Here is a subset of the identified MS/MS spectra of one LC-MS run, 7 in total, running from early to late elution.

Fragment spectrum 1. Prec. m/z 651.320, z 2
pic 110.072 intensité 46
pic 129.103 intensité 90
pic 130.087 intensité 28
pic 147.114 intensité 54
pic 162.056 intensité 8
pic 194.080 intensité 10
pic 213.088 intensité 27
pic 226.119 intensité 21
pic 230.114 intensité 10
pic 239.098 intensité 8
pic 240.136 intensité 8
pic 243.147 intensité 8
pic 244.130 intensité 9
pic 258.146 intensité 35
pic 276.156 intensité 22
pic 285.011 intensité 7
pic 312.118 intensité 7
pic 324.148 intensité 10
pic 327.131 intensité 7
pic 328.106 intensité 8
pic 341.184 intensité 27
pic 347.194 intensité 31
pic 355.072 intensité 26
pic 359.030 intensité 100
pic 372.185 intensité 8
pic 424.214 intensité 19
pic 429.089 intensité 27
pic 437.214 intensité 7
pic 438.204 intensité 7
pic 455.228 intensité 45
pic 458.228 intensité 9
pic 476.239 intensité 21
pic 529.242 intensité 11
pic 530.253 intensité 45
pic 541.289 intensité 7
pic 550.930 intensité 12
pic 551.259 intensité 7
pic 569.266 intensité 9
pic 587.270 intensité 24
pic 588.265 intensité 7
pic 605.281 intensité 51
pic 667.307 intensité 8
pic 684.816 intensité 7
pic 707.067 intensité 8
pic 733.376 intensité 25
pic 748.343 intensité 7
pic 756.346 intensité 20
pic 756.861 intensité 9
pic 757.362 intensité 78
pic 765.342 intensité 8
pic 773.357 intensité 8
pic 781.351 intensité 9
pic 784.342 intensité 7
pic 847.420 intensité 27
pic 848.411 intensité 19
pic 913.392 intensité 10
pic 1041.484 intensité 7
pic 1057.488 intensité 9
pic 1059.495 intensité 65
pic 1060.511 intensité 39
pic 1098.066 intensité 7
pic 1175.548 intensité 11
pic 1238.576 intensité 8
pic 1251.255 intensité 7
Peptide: KNPDNKEEAEK
Conf.: 90%
Fragment matches: y1-H2O+ (129.103) | y1-NH3+ (130.087) | y1+ (147.114) | internal-PD (213.088) | b2-NH3+ (226.119) | b2+ (243.147) | y2-H2O+ (258.146) | y2+ (276.156) | internal-NPD (327.131) | y3+ (347.194) | y7++ (424.214) | b4-H2O+ (437.214) | b4-NH3+ (438.204) | b4+ (455.228) | y4-H2O+ (458.228) | y4+ (476.239) | y9++ (530.253) | b5-H2O+ (551.259) | b5+ (569.266) | y10++ (587.270) | y5+ (605.281) | y6+ (733.376) | y7+ (847.420) | y9-H2O+ (1041.484) | y9+ (1059.495)

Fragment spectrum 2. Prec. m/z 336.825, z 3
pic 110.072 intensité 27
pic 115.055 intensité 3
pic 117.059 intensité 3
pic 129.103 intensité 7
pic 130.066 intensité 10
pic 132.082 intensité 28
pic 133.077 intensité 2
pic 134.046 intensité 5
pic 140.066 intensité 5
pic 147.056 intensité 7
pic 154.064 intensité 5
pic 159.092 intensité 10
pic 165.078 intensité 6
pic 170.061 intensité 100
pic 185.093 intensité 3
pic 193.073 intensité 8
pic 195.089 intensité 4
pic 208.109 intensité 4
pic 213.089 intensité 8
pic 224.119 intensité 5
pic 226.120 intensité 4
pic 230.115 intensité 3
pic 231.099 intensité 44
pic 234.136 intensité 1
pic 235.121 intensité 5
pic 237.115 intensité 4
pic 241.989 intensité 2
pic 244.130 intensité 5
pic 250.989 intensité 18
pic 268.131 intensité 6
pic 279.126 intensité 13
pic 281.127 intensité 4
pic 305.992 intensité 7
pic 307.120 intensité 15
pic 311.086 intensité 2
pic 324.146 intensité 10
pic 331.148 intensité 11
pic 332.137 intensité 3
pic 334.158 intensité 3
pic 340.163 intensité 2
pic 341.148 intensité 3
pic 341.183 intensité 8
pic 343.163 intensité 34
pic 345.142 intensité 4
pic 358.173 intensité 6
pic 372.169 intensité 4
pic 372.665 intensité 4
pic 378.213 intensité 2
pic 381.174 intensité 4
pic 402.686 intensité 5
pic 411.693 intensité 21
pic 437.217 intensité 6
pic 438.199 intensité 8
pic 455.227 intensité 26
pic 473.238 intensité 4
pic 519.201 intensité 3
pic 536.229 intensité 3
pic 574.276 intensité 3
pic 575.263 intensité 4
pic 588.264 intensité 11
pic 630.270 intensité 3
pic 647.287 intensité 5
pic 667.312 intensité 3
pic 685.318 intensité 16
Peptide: WHPDKNPD
Conf.: 99%
Fragment matches: imm(H) (110.072) | y1+ (134.046) | imm(W) (159.092) | y2-H2O+ (213.089) | y2+ (231.099) | internal-HP (235.121) | internal-DK (244.130) | b2+ (324.146) | parent-NH3+++ (331.148) | y6-H2O++ (334.158) | internal-PDK (341.183) | y6++ (343.163) | y3+ (345.142) | internal-DKN (358.173) | b6-NH3++ (381.174) | y7-H2O++ (402.686) | y7++ (411.693) | y4-H2O+ (455.227) | y4+ (473.238) | b4+ (536.229) | y5+ (588.264) | y6-H2O+ (667.312) | y6+ (685.318)

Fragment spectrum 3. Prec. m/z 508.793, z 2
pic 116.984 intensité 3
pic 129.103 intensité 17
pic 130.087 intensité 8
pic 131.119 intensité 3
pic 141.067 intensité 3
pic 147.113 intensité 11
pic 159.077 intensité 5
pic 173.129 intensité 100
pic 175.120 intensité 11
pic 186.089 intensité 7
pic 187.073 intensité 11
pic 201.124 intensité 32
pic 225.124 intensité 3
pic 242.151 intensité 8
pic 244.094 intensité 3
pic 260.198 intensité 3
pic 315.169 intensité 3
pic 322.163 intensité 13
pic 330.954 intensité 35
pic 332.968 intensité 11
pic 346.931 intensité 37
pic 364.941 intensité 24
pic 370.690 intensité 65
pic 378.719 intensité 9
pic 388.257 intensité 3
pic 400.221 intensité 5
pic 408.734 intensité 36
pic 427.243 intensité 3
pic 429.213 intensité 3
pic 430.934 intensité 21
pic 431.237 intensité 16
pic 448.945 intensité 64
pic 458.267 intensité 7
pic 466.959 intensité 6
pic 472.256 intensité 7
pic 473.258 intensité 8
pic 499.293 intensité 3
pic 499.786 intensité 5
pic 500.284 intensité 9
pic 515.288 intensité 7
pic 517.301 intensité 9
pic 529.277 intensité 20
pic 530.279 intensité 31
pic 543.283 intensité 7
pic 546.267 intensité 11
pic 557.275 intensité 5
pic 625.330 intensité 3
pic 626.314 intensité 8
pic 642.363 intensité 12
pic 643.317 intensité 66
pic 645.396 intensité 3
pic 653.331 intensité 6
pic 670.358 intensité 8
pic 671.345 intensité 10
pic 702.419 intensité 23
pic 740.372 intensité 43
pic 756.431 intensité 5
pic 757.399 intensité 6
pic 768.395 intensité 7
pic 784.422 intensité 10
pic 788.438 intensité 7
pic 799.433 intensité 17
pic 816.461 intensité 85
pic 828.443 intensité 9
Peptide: TVNGKEQLK
Conf.: 99%
Fragment matches: y1-H2O+ (129.103) | y1-NH3+ (130.087) | y1+ (147.113) | a2+ (173.129) | b2+ (201.124) | internal-QL (242.151) | y2+ (260.198) | b3+ (315.169) | y3+ (388.257) | y7-NH3++ (400.221) | y7++ (408.734) | internal-NGKE (429.213) | y8++ (458.267) | y4-H2O+ (499.293) | parent-H2O++ (499.786) | b5+ (500.284) | y4+ (517.301) | y5+ (645.396) | y6+ (702.419) | y7-NH3+ (799.433) | y7+ (816.461)

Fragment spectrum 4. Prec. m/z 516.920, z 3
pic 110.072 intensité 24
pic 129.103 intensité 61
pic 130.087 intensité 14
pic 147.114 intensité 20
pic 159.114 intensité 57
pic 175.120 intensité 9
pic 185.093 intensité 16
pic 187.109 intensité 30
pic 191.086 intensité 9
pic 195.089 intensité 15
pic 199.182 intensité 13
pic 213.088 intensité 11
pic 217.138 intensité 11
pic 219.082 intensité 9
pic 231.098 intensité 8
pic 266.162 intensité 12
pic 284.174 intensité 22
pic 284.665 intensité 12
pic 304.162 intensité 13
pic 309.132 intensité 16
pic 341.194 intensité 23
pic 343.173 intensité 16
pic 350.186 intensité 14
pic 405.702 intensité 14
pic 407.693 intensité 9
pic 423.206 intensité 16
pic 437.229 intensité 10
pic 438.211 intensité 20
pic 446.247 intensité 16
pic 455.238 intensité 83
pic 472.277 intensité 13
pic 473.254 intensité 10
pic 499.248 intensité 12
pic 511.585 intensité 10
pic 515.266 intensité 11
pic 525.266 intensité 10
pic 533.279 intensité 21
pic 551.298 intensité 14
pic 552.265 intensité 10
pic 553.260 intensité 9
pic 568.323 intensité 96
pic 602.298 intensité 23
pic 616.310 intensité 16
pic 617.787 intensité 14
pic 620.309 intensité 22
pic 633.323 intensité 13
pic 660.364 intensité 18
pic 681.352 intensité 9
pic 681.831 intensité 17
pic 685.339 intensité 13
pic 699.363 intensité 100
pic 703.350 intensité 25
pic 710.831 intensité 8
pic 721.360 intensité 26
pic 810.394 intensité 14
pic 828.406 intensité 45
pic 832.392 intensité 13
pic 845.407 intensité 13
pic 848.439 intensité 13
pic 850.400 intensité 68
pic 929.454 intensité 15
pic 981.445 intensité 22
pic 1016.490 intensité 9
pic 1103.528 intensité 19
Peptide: KSVMSSTEMINGHK
Conf.: 90%
Fragment matches: imm(H) (110.072) | y1-H2O+ (129.103) | y1-NH3+ (130.087) | y1+ (147.114) | internal-SV-CO (159.114) | internal-SV (187.109) | internal-MS-CO (191.086) | internal-GH (195.089) | internal-TE-H2O (213.088) | internal-MS (219.082) | internal-TE (231.098) | y2-H2O+ (266.162) | y2+ (284.174) | y5++ (284.665) | internal-NGH (309.132) | y3+ (341.194) | y6++ (350.186) | y7-H2O++ (405.702) | y4-H2O+ (437.229) | y4-NH3+ (438.211) | b4+ (446.247) | y4+ (455.238) | b5-H2O+ (515.266) | b5+ (533.279) | y5-NH3+ (551.298) | y10++ (552.265) | y5+ (568.323) | b6-H2O+ (602.298) | y11++ (617.787) | b6+ (620.309) | y6+ (699.363) | b7-H2O+ (703.350) | y13++ (710.831) | b7+ (721.360) | y7-H2O+ (810.394) | y7+ (828.406) | b8-H2O+ (832.392) | b8+ (850.400) | y8+ (929.454) | b9+ (981.445) | y9+ (1016.490) | y10+ (1103.528)

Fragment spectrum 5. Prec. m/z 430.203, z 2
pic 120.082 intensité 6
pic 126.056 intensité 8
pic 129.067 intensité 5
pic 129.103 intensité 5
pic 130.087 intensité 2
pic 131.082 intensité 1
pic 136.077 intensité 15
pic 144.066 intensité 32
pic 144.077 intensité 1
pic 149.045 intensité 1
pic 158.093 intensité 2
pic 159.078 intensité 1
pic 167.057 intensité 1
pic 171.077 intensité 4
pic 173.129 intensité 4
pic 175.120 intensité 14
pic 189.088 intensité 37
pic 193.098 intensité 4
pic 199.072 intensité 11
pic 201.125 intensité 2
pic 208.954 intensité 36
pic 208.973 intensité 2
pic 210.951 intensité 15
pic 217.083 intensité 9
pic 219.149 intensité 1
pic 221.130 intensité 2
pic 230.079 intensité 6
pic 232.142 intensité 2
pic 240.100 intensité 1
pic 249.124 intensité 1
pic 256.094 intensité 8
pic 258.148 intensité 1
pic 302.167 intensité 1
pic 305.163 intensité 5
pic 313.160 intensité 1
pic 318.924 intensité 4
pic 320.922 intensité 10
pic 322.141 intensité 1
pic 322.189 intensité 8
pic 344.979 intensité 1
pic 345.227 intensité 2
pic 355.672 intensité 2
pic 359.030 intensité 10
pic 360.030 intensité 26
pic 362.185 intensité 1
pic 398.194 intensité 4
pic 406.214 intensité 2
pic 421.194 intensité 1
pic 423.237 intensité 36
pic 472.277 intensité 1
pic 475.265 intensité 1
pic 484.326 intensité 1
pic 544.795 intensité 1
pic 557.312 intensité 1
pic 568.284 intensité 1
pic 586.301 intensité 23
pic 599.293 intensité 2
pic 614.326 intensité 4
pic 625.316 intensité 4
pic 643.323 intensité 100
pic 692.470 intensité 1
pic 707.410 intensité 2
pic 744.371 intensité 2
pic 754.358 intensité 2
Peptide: DTGYTFR
Conf.: 99%
Fragment matches: imm(F) (120.082) | internal-TG-CO (131.082) | imm(Y) (136.077) | y1-NH3+ (158.093) | internal-TG (159.078) | y1+ (175.120) | a2+ (189.088) | b2-H2O+ (199.072) | b2+ (217.083) | internal-TF-CO (221.130) | internal-TF (249.124) | b3-H2O+ (256.094) | y2-NH3+ (305.163) | y5-H2O++ (313.160) | internal-TGY (322.141) | y2+ (322.189) | y3-NH3+ (406.214) | parent-H2O++ (421.194) | y3+ (423.237) | y4+ (586.301) | y5-H2O+ (625.316) | y5+ (643.323) | y6+ (744.371)

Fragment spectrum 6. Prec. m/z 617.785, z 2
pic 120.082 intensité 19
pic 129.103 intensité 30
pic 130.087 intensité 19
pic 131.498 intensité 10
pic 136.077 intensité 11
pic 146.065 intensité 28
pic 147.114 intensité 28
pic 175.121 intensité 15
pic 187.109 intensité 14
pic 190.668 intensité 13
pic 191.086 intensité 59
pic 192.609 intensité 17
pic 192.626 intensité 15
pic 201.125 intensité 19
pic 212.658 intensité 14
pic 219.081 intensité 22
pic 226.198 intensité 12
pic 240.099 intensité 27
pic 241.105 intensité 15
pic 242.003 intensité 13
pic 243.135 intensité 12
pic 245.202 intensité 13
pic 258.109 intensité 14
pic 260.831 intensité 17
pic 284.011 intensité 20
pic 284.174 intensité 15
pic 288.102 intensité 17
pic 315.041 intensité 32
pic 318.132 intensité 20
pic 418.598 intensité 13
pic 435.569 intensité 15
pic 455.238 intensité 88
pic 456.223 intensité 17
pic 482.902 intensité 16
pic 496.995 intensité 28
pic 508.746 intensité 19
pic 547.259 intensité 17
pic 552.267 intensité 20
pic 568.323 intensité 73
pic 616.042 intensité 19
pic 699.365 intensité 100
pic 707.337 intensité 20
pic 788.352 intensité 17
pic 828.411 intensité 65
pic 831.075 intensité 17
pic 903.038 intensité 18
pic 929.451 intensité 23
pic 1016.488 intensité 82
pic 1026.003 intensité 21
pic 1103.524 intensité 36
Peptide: MSSTEMINGHK
Conf.: 99%
Fragment matches: y1-H2O+ (129.103) | y1-NH3+ (130.087) | y1+ (147.114) | a2+ (191.086) | b2+ (219.081) | y2+ (284.174) | b3-H2O+ (288.102) | internal-STE (318.132) | y4+ (455.238) | y8-H2O++ (456.223) | y9++ (508.746) | y10++ (552.267) | y5+ (568.323) | y6+ (699.365) | y7+ (828.411) | y8+ (929.451) | y9+ (1016.488) | y10+ (1103.524)

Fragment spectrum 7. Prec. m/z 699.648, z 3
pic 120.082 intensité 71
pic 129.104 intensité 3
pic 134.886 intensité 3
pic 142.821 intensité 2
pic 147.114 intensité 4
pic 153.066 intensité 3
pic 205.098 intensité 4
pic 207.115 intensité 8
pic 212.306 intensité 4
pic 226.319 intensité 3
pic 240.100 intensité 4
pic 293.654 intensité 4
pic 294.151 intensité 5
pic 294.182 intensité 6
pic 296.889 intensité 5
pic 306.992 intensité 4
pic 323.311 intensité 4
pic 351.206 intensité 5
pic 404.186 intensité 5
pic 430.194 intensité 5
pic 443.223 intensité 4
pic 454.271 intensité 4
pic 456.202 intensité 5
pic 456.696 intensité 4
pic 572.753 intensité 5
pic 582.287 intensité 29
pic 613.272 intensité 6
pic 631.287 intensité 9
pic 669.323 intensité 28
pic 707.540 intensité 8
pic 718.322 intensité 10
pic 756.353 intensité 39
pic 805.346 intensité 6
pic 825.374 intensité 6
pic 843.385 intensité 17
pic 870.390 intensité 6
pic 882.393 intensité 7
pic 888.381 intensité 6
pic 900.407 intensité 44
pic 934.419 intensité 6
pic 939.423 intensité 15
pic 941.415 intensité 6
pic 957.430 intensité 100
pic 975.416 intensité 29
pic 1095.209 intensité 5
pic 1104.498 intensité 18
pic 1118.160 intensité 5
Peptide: GSHTTFSSTSFGGSSSGSSGFK
Conf.: 99%
Fragment matches: imm(F) (120.082) | y1-H2O+ (129.104) | y1+ (147.114) | internal-FG (205.098) | y2+ (294.182) | y3+ (351.206) | y6+ (582.287) | b6-H2O+ (613.272) | b6+ (631.287) | y7+ (669.323) | b7+ (718.322) | y8+ (756.353) | b8+ (805.346) | y9-H2O+ (825.374) | y9+ (843.385) | y10-H2O+ (882.393) | b9-H2O+ (888.381) | y10+ (900.407) | y11-H2O+ (939.423) | y11+ (957.430) | b10-H2O+ (975.416) | y12+ (1104.498)

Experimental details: Sample: Homo sapiens. Frag. method: HCD.